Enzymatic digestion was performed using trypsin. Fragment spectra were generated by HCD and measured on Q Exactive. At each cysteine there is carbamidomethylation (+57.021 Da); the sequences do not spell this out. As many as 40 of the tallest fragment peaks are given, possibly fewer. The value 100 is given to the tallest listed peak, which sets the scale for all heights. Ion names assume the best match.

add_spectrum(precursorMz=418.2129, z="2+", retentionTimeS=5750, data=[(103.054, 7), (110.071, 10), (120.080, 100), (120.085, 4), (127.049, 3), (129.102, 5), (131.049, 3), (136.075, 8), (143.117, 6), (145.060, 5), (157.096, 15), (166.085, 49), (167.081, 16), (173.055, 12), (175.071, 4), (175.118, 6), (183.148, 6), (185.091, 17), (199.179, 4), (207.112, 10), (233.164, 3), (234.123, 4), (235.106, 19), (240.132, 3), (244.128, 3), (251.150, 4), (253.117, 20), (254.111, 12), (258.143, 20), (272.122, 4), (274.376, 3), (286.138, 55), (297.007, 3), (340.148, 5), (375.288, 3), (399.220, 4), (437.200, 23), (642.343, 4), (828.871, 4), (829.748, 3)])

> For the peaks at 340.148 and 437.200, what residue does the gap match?
The gap comes to 97.052. The residue that fits is proline (P), residue mass 97.053.

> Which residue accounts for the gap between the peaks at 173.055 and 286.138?
The gap amounts to 113.083; the matching residue is leucine or isoleucine (L/I) at residue mass 113.084.

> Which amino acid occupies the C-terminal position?
It is phenylalanine (F).

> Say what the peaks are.
y1 +F (166.09); y2 +S (253.12); y3 +S (340.15); y4 +P (437.20); b2 +DG (173.06); b3 +L (286.14); b4 +I (399.22); y2-H2O (235.11); a2 (145.06); a3 (258.14); int(PS-CO) (157.10); int(PS-H2O) (167.08); int(SS) (175.07); int(PS) (185.09); int(PSS-H2O) (254.11); int(PSS) (272.12); imm(F) (120.08)

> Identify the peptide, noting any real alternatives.
  DGLIPSSF: near certain, 99%

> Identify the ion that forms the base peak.
That peak, m/z 120.080, is imm(F): the immonium ion of phenylalanine.

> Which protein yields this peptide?
40S ribosomal protein S21 (Bma-rps-21, A0A1I9G276), residues 77 to 84.

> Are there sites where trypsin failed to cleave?
Missed sites: 0.

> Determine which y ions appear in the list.
y1, y2, y3 and y4.